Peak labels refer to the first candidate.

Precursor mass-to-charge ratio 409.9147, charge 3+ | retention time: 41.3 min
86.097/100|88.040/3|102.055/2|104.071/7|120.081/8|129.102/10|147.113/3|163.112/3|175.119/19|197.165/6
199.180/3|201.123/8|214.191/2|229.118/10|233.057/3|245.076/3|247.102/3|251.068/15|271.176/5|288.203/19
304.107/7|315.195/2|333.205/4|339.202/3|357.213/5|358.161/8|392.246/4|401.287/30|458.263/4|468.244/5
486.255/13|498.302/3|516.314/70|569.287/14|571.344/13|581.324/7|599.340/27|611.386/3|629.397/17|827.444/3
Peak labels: y1+ +R (175.119), y2+ +I (288.203), y3+ +L (401.287), y4+ +D (516.314), y5+ +L (629.397), b3+ +KLD (357.213), b4+ +E (486.255), b5+ +L (599.340), b7+ +LD (827.444), y2-NH3+ (271.176), y4-H2O+ (498.302), y5-H2O+ (611.386), b3-H2O+ (339.202), b4-H2O+ (468.244), b5-H2O+ (581.324), a2+ (214.191), a4+ (458.263), a5+ (571.344), internal LD-CO (201.123), internal LD (229.118), internal DE (245.076), internal LDE (358.161), Imm-L/I (86.097), Imm-D (88.040), Imm-E (102.055)
Match: KLDELLDLIR
Confidence: very high
Also possible: none
Chemical formula: C55H98N14O17
Matched intensity: 81%
From protein: Fibrinogen C-terminal domain-containing protein (PMEA_00019399, A0AAU9X9I2)
Position in protein: 50-59

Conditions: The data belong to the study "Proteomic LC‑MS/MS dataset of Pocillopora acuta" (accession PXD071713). The sample under study is from Pocillopora acuta. Protease for the digest: trypsin. Peptides were fragmented with HCD and the spectra were recorded on Q Exactive HF.